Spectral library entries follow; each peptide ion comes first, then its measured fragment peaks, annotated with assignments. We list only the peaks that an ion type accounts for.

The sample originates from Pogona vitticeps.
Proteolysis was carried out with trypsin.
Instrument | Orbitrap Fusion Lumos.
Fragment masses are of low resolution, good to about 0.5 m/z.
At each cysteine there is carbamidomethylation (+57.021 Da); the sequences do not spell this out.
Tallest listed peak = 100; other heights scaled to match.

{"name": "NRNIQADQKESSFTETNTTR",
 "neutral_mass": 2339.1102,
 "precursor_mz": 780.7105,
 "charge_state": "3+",
 "msms": [[498.42, 13.3, "b4"], [590.62, 24.3, "b10-H2O++"], [592.41, 18.9, "y5"], [599.45, 48.3, "b10++"], [626.44, 30.0, "b5"], [643.07, 26.2, "b11++"], [669.48, 10.4, "a6"], [686.50, 9.7, "b12++"], [697.48, 21.3, "b6"], [701.06, 22.4, "y12++"], [721.43, 22.9, "y6"], [760.13, 16.0, "b13++"], [812.47, 89.2, "b7"], [822.43, 55.7, "y7"], [875.32, 14.6, "b15++"], [940.51, 63.4, "b8"], [969.55, 44.0, "y8"], [1056.53, 47.1, "y9"], [1068.57, 13.5, "b9"], [1143.56, 100.0, "y10"], [1254.64, 12.7, "y11-H2O"], [1272.60, 87.5, "y11"], [1400.71, 12.7, "y12"]]}
Confidence in the match: 99%

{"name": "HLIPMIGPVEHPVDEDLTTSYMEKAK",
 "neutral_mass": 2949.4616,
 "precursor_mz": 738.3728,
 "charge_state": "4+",
 "msms": [[223.39, 22.1, "a2"], [251.37, 53.9, "b2"], [346.43, 58.3, "y3"], [364.46, 59.3, "b3"], [479.56, 14.9, "y8++"], [530.08, 13.8, "y9++"], [592.49, 25.7, "b5"], [606.53, 29.1, "y5"], [705.53, 16.8, "b6"], [762.60, 22.2, "b7"], [769.48, 42.6, "y6"], [833.36, 18.0, "b15++"], [856.52, 64.6, "y7"], [863.34, 29.1, "y23+++ or b23-H2O+++"], [863.94, 51.5, "y15++"], [881.66, 13.9, "b16-H2O++"], [890.75, 100.0, "b16++"], [923.78, 14.4, "y16-H2O++"], [932.73, 19.2, "y16++"], [947.17, 35.4, "b17++"], [957.57, 67.2, "y8"], [997.81, 15.6, "b18++"], [1058.58, 46.0, "y9"], [1087.63, 20.1, "b10"], [1095.21, 30.7, "y19++"], [1123.83, 56.3, "y20++"], [1171.67, 21.2, "y10"], [1180.33, 37.1, "y21++"], [1245.88, 22.8, "y22++"], [1726.81, 23.6, "y15"]]}
Confidence in the match: 99%

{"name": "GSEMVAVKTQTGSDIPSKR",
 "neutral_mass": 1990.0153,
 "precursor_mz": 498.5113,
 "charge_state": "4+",
 "msms": [[244.40, 28.9, "y4++"], [256.16, 19.5, "b3-H2O"], [274.25, 18.6, "b3"], [300.81, 19.4, "y5++"], [440.17, 26.5, "y12+++"], [473.06, 19.8, "y13+++"], [487.43, 100.0, "y4"], [573.54, 23.8, "y16+++"], [595.27, 21.5, "y11++ or b12++"], [600.45, 20.2, "y5"], [659.63, 43.7, "y12++"], [709.06, 27.5, "y13++"], [744.62, 61.2, "y14++"], [794.23, 37.5, "y15++"], [859.47, 16.2, "y8 or y16++"]]}
Confidence in the match: 99%

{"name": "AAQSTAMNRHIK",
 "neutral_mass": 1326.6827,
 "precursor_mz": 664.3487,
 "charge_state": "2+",
 "msms": [[260.24, 11.4, "y2"], [271.13, 13.9, "b3"], [512.26, 9.0, "b6-H2O"], [529.32, 20.3, "y9++"], [534.93, 60.1, "b10++"], [591.53, 38.0, "b11++"], [593.37, 33.5, "y10++"], [628.97, 28.0, "y11++"], [655.48, 100.0, "p-H2O++"], [667.37, 13.5, "y5"], [798.46, 32.9, "y6"], [869.48, 38.8, "y7"], [931.50, 19.5, "b9"], [970.57, 43.6, "y8"], [1039.54, 17.2, "y9-H2O"], [1057.58, 84.3, "y9"], [1068.53, 51.2, "b10"], [1181.61, 16.4, "b11"], [1185.64, 12.9, "y10"]]}
Confidence in the match: 99%